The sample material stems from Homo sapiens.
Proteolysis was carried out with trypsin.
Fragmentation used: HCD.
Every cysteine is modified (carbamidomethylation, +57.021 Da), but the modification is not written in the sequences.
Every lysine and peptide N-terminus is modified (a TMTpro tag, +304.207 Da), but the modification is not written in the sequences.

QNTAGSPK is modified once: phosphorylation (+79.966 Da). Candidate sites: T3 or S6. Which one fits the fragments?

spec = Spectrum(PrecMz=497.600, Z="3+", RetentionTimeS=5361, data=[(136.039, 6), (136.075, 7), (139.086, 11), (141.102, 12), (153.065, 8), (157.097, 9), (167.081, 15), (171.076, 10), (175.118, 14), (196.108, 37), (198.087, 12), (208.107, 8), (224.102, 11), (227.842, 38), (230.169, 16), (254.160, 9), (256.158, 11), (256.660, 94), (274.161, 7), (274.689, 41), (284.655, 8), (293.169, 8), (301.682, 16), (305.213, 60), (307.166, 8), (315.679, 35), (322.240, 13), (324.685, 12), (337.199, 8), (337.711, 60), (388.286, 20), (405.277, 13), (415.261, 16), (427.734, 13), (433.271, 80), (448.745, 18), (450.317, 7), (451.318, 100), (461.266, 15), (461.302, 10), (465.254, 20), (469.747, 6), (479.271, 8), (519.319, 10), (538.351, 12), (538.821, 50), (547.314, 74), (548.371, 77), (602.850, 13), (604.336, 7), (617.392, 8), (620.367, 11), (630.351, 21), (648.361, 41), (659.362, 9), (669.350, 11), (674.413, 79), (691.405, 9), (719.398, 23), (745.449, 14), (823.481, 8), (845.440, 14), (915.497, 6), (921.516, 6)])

Assigned site S6: QNTAGS[+79.9663]PK. The ions b3 at 648.361 and b4 at 719.398 fit S6 and not T3.

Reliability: confident
Marked peaks: y1 (451.318); b1 (433.271); y4-98 (674.413); y2 (548.371); b2 (547.314); intact tag (305.213); y4-98(2+) (337.711); b3 (648.361); y2(2+) (274.689); b4 (719.398); b3-18 (630.351); y5-98 (745.449); b6-98 (845.440); a1 (405.277); a3 (620.367); a2 (519.319); a4 (691.405); y3-98 (617.392)